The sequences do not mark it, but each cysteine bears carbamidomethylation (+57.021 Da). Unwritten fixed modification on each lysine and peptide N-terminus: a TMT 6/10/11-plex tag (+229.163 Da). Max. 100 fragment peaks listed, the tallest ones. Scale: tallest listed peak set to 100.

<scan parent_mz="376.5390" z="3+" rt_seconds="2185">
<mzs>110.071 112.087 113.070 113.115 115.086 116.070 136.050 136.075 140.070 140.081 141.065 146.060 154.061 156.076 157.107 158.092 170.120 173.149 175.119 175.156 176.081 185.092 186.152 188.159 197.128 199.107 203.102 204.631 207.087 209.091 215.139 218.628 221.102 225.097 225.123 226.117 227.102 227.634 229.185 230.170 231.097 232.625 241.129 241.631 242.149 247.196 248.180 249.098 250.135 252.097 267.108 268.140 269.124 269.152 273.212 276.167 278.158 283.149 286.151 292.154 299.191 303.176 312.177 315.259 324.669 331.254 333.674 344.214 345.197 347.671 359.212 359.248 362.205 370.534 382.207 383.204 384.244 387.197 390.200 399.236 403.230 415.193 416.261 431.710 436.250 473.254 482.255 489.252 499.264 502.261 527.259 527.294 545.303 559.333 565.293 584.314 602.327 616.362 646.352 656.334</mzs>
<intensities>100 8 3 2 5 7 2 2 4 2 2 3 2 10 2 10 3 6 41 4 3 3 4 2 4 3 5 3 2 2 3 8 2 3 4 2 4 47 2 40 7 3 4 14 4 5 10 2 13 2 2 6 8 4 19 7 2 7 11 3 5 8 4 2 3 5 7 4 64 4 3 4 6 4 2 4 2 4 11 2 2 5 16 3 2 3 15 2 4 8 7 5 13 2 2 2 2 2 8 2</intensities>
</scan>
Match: N[Deamidated]HTELQR
Conf.: firm
Modifications: deamidation on N1
Calculated mass: 1126.5934 Da
Matched intensity: 53%
Bond coverage: 6 of 6
Species: Homo sapiens
Order taken from the database: none
Labelled peaks: 110.071 -> immonium H; 112.087 -> immonium R-NH3; 157.107 -> y1-H2O; 158.092 -> y1-NH3; 175.119 -> y1; 203.102 -> internal TE-CO; 230.170 -> whole tag; 231.097 -> internal TE; 232.625 -> b2-H2O^2+; 241.631 -> b2^2+; 242.149 -> internal LQ; 283.149 -> b3-H2O^2+; 286.151 -> y2-NH3; 292.154 -> b3^2+; 303.176 -> y2; 345.197 -> b1; 347.671 -> b4-H2O^2+; 370.534 -> prec-H2O^3+; 383.204 -> y6-H2O^2+; 399.236 -> y3-NH3; 416.261 -> y3; 482.255 -> b2; 527.294 -> y4-H2O; 545.303 -> y4; 565.293 -> b3-H2O; 646.352 -> y5

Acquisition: Biological source: Homo sapiens. Protease: trypsin. What were the spectra measured on? Q Exactive.